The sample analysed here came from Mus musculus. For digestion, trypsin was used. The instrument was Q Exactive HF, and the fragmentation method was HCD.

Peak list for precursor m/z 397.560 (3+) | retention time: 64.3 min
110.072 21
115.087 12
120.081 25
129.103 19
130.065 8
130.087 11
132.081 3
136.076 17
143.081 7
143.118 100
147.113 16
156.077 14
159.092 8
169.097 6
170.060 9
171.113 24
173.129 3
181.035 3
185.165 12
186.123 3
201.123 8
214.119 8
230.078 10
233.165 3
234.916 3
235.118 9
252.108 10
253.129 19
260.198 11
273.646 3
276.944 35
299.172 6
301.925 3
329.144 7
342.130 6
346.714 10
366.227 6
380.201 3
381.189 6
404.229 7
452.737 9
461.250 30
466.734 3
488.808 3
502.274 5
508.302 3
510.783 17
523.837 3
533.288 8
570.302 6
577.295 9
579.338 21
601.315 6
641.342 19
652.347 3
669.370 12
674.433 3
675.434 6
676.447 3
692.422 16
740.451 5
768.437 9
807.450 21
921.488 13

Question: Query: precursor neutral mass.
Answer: 1189.658 Da, calculated as (m/z − 1.00728) × 3.

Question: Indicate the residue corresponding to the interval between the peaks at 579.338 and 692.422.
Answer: Spacing 113.084 -> leucine or isoleucine (L/I), residue mass 113.084.

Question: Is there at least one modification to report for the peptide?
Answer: Nope.

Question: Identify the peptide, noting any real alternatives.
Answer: GLVNDLARVPH
Assignment confidence: secure

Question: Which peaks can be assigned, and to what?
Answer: 110.072 imm(H); 143.118 a2; 156.077 y1; 171.113 b2; 186.123 internal VN-CO; 214.119 internal VN; 230.078 internal ND; 235.118 y2-H2O; 253.129 y2; 329.144 internal VND; 346.714 y6++; 404.229 y7++; 452.737 y8-NH3++; 461.250 y8++; 502.274 y9-NH3++; 508.302 y4; 510.783 y9++; 579.338 y5; 692.422 y6; 807.450 y7; 921.488 y8

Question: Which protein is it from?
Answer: E3 ubiquitin-protein ligase HUWE1 (Huwe1, Q7TMY8), residues 2220 to 2230.

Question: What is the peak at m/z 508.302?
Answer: The ion at m/z 508.302 is y4, corresponding to the last 4 residues (RVPH), charge 1+.